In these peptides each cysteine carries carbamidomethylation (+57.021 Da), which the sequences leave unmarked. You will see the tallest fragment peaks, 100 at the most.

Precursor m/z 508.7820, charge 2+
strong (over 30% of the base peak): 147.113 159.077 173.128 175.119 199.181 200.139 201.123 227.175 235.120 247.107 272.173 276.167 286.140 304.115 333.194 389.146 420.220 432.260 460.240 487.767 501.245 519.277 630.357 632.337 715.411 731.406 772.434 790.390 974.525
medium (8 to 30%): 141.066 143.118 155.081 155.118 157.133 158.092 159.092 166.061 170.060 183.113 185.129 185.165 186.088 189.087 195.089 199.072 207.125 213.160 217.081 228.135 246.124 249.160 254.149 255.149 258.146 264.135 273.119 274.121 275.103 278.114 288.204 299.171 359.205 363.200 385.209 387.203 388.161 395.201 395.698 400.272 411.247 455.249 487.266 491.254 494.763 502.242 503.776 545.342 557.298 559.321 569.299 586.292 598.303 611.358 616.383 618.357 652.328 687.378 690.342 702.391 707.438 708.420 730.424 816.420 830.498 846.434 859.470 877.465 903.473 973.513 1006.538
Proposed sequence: ILCASLSPR (99%)
Chemical formula: C43H77N13O13S
Precursor mass error: +1.0 ppm
Matched intensity: 19%
Protein: Xaa-Pro aminopeptidase 1 (XPNPEP1, Q1JPJ2)
Protein positions: 277-285
Species: Bos taurus
Assignments:
175.12  y1+
272.17  y2+
359.21  y3+
559.32  y5+
630.36  y6+
790.39  y7+
395.70  y7++
903.47  y8+
227.18  b2+
387.20  b3+
158.09  y1-NH3+
255.15  y2-NH3+
228.14  y4-NH3++
199.18  a2+

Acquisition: organism=Bos taurus. Experimental condition: material: anterior pituitary; treatment: high plane of nutrition; time: 21 weeks of age. Protease for the digest: trypsin. Fragmentation by HCD; spectra measured on Q Exactive HF.